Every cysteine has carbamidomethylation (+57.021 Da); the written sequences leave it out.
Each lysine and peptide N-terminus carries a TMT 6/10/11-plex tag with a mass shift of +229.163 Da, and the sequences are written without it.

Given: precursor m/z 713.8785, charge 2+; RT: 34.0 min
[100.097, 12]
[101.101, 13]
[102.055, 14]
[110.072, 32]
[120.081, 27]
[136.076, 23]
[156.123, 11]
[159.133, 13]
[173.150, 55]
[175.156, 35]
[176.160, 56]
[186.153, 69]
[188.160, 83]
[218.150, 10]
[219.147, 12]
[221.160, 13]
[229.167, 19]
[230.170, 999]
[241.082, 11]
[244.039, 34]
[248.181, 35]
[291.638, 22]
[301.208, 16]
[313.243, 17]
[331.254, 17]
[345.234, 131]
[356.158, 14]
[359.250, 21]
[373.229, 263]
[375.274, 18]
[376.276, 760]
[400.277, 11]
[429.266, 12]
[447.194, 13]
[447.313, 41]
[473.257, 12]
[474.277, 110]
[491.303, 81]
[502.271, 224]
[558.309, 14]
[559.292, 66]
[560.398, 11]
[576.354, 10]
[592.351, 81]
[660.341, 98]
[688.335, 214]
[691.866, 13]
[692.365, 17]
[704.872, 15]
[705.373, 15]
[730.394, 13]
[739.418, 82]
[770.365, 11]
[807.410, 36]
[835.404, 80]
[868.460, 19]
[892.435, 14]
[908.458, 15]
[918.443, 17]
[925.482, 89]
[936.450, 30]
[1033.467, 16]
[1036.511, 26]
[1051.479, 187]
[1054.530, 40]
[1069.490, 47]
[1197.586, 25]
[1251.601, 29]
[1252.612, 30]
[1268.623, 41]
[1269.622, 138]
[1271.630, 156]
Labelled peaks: {"y1": 376.276, "y2": 491.303, "y3": 592.351, "y4": 739.418, "y5": 868.460, "y6": 925.482, "y7": 1054.530, "b1": 373.229, "b2": 502.271, "b3": 559.292, "b4": 688.335, "b5": 835.404, "b6": 936.450, "b7": 1051.479, "y1-NH3": 359.250, "y6-NH3": 908.458, "y7-H2O": 1036.511, "b6-H2O": 918.443, "b7-H2O": 1033.467, "a1": 345.234, "a2": 474.277, "a4": 660.341, "a5": 807.410, "parent-H2O 2+": 704.872, "immonium E": 102.055, "immonium F": 120.081, "cleaved tag": 230.170, "parent-H2O 2+ 13C": 705.373}
Top candidate: E(+14.02)EGEFTDK
Confidence: 90%
Modifications: methylation on E1 | Formula: C57[13C]8H101N11[15N]2O22 | Precursor mass error: +2.2 ppm | Matched intensity: 74% | Order not shown by the fragments: none

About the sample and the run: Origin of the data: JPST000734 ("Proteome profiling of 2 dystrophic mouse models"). Taxonomy: Mus musculus. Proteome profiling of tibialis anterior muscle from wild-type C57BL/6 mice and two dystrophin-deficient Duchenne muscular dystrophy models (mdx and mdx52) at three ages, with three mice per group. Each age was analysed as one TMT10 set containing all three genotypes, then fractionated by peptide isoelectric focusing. Sample details: strain: C57BL/6 background; material: tibialis anterior muscle; health: mixed: healthy and Duchenne muscular dystrophy models; multiplexed genotypes: wild type, mdx, mdx52 (3 mice each); fraction: IEF fraction 26. Protease used: trypsin. Measured on Q Exactive (HCD).